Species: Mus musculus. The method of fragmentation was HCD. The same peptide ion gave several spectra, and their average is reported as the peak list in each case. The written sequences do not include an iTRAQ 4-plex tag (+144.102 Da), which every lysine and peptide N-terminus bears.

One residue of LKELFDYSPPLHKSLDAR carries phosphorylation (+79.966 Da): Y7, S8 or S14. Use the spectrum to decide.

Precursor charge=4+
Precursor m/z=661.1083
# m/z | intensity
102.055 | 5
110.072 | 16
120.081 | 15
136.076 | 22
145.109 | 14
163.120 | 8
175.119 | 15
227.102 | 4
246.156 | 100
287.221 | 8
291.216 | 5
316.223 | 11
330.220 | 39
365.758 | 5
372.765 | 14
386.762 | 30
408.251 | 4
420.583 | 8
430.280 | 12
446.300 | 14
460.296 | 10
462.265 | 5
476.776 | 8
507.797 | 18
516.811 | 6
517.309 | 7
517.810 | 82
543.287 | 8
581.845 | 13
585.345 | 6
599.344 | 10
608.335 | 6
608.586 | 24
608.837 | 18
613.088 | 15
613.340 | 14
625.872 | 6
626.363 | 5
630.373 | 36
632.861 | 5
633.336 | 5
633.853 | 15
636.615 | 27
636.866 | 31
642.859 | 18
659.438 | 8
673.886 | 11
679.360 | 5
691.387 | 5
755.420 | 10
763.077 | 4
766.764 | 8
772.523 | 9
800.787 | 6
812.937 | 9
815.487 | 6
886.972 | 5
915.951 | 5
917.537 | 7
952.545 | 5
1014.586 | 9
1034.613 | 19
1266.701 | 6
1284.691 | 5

Take b8^2 at 642.859, y10^2 at 679.360 and b9^2 at 691.387: this evidence fits S14 and not S8. Fits S14, not Y7: b7^2 at 599.344, b8^2 at 642.859 and b9^2 at 691.387. Position of the modification: S14. Written out: LKELFDYSPPLHKS(+79.97)LDAR.

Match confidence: 99%
Peak labels:
102.055 E immonium
110.072 H immonium
120.081 F immonium
136.076 Y immonium
145.109 intact tag
175.119 y1
246.156 y2
330.220 b3^2
386.762 b4^2
408.251 y6-98^2
460.296 b5^2
476.776 y7-98^2
517.810 b6^2
543.287 y5-98
581.845 y9-98^2
599.344 b7^2
630.373 y10-98^2
633.853 b8-18^2
636.615 precursor-98^4
636.866 precursor-98^4 iso1
642.859 b8^2
659.438 b3
673.886 y11-98^2
679.360 y10^2
691.387 b9^2
755.420 y12-98^2
772.523 b4
812.937 y13-98^2
815.487 y6-98
952.545 y7-98
1034.613 b6
1266.701 b8-18